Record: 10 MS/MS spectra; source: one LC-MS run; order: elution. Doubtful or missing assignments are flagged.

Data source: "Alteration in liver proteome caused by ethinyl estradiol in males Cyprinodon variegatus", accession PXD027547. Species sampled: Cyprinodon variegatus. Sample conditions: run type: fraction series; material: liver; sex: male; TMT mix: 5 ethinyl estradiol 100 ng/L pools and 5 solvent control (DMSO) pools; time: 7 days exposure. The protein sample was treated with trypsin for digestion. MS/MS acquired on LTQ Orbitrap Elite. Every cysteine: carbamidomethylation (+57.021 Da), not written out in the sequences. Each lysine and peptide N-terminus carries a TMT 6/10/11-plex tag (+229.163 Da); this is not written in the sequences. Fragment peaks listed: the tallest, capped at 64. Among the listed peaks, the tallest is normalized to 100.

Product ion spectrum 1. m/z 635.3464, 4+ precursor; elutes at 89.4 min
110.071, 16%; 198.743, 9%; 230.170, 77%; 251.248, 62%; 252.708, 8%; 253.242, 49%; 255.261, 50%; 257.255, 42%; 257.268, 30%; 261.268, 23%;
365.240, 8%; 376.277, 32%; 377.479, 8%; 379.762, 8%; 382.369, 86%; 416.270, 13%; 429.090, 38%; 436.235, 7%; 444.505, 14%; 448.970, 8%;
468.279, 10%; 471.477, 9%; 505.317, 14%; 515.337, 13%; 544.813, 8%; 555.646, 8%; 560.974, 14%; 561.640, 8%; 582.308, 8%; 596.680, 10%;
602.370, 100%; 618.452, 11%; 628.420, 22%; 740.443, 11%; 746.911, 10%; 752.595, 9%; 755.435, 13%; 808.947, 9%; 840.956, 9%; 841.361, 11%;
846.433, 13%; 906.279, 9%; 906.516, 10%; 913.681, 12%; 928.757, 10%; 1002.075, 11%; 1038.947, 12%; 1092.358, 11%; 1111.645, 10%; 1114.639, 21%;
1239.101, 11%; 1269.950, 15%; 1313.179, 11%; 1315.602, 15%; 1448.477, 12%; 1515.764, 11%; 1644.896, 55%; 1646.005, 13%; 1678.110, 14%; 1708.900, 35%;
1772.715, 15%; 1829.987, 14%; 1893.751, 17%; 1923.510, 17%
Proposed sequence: SVVLM(+15.99)SHLGRPDGNPMPEK, probability 75% or SVVLMSHLGRPDGNPM(+15.99)PEK, probability 15%
Observed mass: 2537.356 Da
Peak labels (best match): 110.071 -> imm H; 230.170 -> cleaved tag; 376.277 -> y1; 416.270 -> b2; 505.317 -> y2; 515.337 -> b3; 602.370 -> y3; 628.420 -> b4; 846.433 -> b14-NH3 2+; 1644.896 -> b14-CH4SO; 1708.900 -> b14

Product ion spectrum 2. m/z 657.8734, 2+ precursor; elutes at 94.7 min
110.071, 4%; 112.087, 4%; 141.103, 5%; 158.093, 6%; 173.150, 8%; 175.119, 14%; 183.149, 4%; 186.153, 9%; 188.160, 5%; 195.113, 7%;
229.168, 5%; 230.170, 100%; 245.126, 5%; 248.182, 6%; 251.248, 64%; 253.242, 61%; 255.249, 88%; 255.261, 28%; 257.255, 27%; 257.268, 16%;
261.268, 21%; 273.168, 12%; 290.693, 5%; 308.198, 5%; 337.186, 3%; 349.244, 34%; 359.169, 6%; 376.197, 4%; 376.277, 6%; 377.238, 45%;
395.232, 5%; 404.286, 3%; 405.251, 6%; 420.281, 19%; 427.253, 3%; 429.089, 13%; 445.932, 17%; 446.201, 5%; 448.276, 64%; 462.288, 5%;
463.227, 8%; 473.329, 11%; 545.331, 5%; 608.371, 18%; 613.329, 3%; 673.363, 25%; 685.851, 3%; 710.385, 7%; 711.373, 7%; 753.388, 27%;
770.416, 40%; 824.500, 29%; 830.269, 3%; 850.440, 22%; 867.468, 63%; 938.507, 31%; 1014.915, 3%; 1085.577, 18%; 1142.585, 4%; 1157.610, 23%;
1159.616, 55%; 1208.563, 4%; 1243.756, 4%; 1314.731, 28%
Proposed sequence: FAPPPISGGSR, probability 99%
Monoisotopic mass: 1313.7295 Da
Error: +2.1 ppm
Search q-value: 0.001
Observed mass: 1313.732 Da
Peak labels: 112.087 -> imm R-NH3; 158.093 -> y1-NH3; 175.119 -> y1; 230.170 -> cleaved tag; 245.126 -> y2-NH3; 308.198 -> int PPI; 337.186 -> y7 2+; 349.244 -> a1; 359.169 -> y4-NH3; 376.197 -> y4; 377.238 -> b1; 395.232 -> int PPIS; 405.251 -> int PPPI; 420.281 -> a2; 446.201 -> y5-NH3; 448.276 -> b2; 463.227 -> y5; 545.331 -> b3; 673.363 -> y7; 753.388 -> y8-NH3; 770.416 -> y8; 850.440 -> y9-NH3; 867.468 -> y9; 938.507 -> y10; 1314.731 -> precursor

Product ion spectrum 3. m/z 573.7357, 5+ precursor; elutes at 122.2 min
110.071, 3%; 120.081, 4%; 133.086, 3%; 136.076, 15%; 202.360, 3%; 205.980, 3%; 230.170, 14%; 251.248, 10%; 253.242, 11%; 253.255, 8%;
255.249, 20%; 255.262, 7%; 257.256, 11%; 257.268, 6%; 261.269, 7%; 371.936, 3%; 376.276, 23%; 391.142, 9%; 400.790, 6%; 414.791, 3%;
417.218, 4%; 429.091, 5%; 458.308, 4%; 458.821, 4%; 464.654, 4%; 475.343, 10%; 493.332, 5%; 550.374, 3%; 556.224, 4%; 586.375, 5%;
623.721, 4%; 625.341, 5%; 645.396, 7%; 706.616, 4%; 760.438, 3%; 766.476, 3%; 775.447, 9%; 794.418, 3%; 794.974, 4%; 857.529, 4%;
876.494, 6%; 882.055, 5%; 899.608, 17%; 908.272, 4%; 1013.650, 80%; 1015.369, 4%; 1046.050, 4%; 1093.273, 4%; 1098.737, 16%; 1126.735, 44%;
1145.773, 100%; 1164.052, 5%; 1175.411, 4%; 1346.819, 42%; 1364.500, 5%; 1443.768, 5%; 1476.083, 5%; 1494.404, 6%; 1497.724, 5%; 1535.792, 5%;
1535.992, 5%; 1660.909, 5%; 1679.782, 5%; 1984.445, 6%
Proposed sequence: KAGIANLYGIAGSTNVTGDQVK, probability 90%
Monoisotopic mass: 2863.6376 Da
Error: +1.6 ppm
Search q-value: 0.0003
Observed mass: 2863.642 Da
Peak labels: 136.076 -> imm Y; 230.170 -> cleaved tag; 376.276 -> y1; 414.791 -> b4 2+; 475.343 -> y2; 586.375 -> y3-NH3; 645.396 -> b8 2+; 775.447 -> y5; 876.494 -> y6; 899.608 -> b5; 1013.650 -> b6; 1098.737 -> a7; 1126.735 -> b7; 1346.819 -> b9

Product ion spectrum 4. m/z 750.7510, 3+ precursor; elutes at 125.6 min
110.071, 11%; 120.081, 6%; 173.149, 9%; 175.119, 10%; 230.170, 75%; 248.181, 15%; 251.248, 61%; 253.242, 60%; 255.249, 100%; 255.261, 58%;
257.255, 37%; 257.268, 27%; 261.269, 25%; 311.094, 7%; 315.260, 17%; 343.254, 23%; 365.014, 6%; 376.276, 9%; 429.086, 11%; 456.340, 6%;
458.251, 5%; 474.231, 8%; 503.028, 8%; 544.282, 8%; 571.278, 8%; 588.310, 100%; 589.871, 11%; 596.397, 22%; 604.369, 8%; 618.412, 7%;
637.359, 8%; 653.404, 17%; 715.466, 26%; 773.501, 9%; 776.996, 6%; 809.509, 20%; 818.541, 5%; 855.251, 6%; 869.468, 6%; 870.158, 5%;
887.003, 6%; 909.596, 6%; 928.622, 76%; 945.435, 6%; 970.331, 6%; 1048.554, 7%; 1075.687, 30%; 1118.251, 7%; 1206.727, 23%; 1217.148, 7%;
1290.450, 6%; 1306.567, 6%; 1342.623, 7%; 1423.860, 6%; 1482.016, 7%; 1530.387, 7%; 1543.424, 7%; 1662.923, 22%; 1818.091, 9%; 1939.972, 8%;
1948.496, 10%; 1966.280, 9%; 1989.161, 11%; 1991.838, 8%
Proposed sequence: IIKDFMVQGGDPTGTGR, probability 99%
Monoisotopic mass: 2249.2244 Da
Error: +3.0 ppm
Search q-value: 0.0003
Observed mass: 2249.231 Da
Peak labels: 120.081 -> imm F; 175.119 -> y1; 230.170 -> cleaved tag; 315.260 -> a1; 343.254 -> b1; 456.340 -> b2; 474.231 -> y5-NH3; 571.278 -> y6-NH3; 588.310 -> y6; 653.404 -> b7 2+; 928.622 -> b4; 945.435 -> y10; 1075.687 -> b5; 1206.727 -> b6; 1662.923 -> b11

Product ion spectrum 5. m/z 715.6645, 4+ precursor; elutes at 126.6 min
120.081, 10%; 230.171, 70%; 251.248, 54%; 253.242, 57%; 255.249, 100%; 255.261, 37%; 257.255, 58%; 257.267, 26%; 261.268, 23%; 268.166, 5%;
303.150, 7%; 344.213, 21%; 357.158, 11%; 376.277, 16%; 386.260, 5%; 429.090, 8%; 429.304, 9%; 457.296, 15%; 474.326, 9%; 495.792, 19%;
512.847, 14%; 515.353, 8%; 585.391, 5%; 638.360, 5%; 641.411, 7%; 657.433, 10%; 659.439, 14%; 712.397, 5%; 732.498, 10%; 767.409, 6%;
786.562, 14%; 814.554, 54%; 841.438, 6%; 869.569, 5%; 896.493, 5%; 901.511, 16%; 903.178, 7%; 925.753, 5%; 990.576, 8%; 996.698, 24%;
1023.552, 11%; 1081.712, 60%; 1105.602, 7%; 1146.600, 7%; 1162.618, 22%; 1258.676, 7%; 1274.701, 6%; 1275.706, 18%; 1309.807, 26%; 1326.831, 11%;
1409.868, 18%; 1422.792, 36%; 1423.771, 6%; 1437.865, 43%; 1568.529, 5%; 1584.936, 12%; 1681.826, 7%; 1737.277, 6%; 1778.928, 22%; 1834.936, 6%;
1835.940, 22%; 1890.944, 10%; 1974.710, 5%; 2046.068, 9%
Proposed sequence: NLKPLGPMQFLGDEETVRK, probability 99%
Monoisotopic mass: 2858.6297 Da
Error: -0.3 ppm
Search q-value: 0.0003
Observed mass: 2858.629 Da
Peak labels: 120.081 -> imm F; 230.171 -> cleaved tag; 268.166 -> int PLG; 344.213 -> b1; 357.158 -> int PMQ; 376.277 -> y1; 429.304 -> a2; 457.296 -> b2; 495.792 -> y6 2+; 512.847 -> b5 2+; 515.353 -> y2-NH3; 638.360 -> y9 2+; 732.498 -> y4; 767.409 -> y11-NH3 2+; 786.562 -> a3; 814.554 -> b3; 841.438 -> y12 2+; 990.576 -> y6; 1023.552 -> y16 2+; 1081.712 -> b6; 1105.602 -> y7; 1162.618 -> y8; 1258.676 -> y9-NH3; 1275.706 -> y9; 1309.807 -> b8; 1409.868 -> a9; 1422.792 -> y10; 1437.865 -> b9; 1584.936 -> b10; 1778.928 -> y13; 1835.940 -> y14; 2046.068 -> y16

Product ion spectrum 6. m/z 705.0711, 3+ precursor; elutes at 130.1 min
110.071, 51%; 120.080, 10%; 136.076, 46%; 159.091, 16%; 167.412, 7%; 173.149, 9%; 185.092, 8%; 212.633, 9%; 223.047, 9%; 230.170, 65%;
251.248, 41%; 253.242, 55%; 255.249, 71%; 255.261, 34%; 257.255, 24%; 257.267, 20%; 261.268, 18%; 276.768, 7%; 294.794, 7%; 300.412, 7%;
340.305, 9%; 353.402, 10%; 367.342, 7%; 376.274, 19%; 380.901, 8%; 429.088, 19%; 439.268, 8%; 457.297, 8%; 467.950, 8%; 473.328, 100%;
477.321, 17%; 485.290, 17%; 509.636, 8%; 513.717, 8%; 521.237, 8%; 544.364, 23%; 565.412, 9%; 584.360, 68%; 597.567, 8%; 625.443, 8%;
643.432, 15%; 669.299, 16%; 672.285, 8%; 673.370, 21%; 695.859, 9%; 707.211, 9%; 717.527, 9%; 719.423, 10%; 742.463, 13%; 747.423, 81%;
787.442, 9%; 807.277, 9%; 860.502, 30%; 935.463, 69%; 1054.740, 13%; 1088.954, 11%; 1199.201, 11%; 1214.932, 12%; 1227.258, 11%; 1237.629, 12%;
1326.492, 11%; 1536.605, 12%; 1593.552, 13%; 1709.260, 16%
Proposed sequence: SPAVYIYTSGTTGLPK, probability 90%
Monoisotopic mass: 2112.1873 Da
Error: +2.0 ppm
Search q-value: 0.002
Observed mass: 2112.191 Da
Peak labels: 136.076 -> imm Y; 230.170 -> cleaved tag; 376.274 -> y1; 457.297 -> a3; 473.328 -> y2; 485.290 -> b3; 584.360 -> b4; 643.432 -> y4; 719.423 -> a5; 747.423 -> b5; 860.502 -> b6

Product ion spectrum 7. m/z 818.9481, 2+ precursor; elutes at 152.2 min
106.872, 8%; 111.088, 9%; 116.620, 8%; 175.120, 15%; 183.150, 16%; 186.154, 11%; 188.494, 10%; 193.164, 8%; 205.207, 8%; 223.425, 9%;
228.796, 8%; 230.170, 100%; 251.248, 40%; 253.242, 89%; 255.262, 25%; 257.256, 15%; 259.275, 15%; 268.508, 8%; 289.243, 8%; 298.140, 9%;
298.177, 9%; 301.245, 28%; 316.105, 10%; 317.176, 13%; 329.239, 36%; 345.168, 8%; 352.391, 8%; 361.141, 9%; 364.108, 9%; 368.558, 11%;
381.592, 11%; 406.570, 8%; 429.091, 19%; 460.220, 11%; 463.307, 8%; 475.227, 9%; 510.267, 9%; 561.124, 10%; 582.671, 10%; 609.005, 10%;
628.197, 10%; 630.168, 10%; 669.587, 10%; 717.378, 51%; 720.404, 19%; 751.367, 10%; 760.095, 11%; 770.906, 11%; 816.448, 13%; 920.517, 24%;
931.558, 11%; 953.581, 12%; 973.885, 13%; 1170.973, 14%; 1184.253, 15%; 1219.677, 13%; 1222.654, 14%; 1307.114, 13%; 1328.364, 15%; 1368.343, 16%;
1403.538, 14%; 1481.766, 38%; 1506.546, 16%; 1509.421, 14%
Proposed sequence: VWSDVTPLSFTR, probability 99%
Monoisotopic mass: 1635.8823 Da
Error: -0.4 ppm
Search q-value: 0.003
Observed mass: 1635.882 Da
Peak labels: 175.120 -> y1; 230.170 -> cleaved tag; 301.245 -> a1; 329.239 -> b1; 510.267 -> y4; 717.378 -> b4; 720.404 -> y6; 816.448 -> b5; 920.517 -> y8

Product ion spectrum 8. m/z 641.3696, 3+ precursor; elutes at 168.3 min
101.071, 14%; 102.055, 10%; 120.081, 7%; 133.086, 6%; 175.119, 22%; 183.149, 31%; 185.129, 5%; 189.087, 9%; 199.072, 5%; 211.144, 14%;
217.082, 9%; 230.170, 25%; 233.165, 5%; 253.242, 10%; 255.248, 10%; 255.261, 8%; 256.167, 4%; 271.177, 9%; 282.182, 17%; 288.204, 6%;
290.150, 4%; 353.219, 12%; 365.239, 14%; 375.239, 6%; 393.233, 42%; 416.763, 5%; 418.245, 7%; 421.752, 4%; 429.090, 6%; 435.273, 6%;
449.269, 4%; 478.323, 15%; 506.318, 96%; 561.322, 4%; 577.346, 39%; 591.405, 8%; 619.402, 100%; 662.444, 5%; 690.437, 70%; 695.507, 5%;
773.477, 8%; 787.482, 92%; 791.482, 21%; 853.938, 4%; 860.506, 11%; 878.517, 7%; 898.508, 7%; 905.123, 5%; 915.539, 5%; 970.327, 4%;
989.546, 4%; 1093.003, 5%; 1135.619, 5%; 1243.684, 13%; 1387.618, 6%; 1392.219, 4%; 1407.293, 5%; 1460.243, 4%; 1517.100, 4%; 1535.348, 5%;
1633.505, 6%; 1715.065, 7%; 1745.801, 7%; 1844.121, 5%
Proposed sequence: YLIATSEQPIAAFLR, probability 99%
Monoisotopic mass: 1921.0876 Da
Error: -0.3 ppm
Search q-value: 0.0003
Observed mass: 1921.087 Da
Peak labels: 101.071 -> imm Q; 102.055 -> imm E; 120.081 -> imm F; 175.119 -> y1; 183.149 -> int PI-CO; 185.129 -> int IA; 189.087 -> int TS; 199.072 -> int SE-H2O; 211.144 -> int PI; 217.082 -> int SE; 230.170 -> cleaved tag; 256.167 -> int IAA; 271.177 -> y2-NH3; 282.182 -> int PIA; 288.204 -> y2; 290.150 -> int AAF; 353.219 -> int PIAA; 365.239 -> a1; 393.233 -> b1; 418.245 -> y3-NH3; 435.273 -> y3; 478.323 -> a2; 506.318 -> b2; 577.346 -> y5; 591.405 -> a3; 619.402 -> b3; 662.444 -> a4; 690.437 -> b4; 773.477 -> b5-H2O; 787.482 -> y7; 791.482 -> b5; 860.506 -> b6-H2O; 878.517 -> b6; 898.508 -> y8-NH3; 915.539 -> y8; 989.546 -> b7-H2O; 1135.619 -> b8

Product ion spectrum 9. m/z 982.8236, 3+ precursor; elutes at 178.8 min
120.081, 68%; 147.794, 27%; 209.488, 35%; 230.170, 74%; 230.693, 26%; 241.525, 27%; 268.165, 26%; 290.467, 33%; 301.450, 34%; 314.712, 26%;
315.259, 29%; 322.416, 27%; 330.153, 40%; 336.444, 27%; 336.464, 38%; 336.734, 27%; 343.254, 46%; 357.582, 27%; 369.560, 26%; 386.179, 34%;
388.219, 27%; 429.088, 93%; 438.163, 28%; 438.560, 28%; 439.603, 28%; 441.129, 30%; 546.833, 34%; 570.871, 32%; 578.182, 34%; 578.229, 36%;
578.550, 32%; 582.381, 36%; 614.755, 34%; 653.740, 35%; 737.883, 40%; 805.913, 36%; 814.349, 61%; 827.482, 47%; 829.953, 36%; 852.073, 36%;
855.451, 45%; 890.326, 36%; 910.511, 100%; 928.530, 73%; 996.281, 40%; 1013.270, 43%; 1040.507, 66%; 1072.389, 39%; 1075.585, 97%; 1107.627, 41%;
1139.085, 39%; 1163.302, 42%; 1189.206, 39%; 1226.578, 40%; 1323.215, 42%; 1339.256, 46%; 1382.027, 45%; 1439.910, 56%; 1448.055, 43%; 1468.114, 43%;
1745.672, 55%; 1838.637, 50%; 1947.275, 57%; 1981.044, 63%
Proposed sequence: VGPVSSATFLESCGVADLITTCYGGR, probability 90%
Monoisotopic mass: 2945.4466 Da
Error: +0.8 ppm
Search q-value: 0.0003
Observed mass: 2945.449 Da
Peak labels: 120.081 -> imm F; 230.170 -> cleaved tag; 582.381 -> b4; 814.349 -> y7; 827.482 -> b7; 910.511 -> b8-H2O; 928.530 -> b8; 1040.507 -> y9; 1075.585 -> b9; 1226.578 -> y11

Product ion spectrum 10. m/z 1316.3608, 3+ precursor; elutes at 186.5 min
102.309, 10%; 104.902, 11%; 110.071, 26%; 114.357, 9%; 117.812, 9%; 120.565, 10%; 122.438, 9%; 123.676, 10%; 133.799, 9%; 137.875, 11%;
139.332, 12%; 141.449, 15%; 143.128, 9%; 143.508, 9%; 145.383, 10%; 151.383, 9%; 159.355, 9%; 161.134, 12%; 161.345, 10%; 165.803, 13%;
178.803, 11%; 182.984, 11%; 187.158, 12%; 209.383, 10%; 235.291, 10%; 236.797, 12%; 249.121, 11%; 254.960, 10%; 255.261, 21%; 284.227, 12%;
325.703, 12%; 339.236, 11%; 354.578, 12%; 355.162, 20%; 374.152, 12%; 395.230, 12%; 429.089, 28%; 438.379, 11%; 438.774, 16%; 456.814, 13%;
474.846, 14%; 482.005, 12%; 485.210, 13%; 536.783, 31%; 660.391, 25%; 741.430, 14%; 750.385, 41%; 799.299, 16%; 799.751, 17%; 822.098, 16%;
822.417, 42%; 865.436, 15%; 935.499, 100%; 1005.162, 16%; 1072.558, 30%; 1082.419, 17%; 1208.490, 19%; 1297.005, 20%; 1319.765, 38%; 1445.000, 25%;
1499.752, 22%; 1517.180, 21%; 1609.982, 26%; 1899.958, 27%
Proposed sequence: SFATDAIHIGQEPEQWTSMAVVPPISLSTTFK, probability 60% or other, probability 40%
Observed mass: 3946.061 Da
Peak labels: 110.071 -> imm H; 355.162 -> int QEP; 395.230 -> int PPIS; 536.783 -> b8 2+; 660.391 -> y10 2+; 750.385 -> b12 2+; 822.417 -> b6; 935.499 -> b7; 1072.558 -> b8; 1319.765 -> y10; 1499.752 -> b12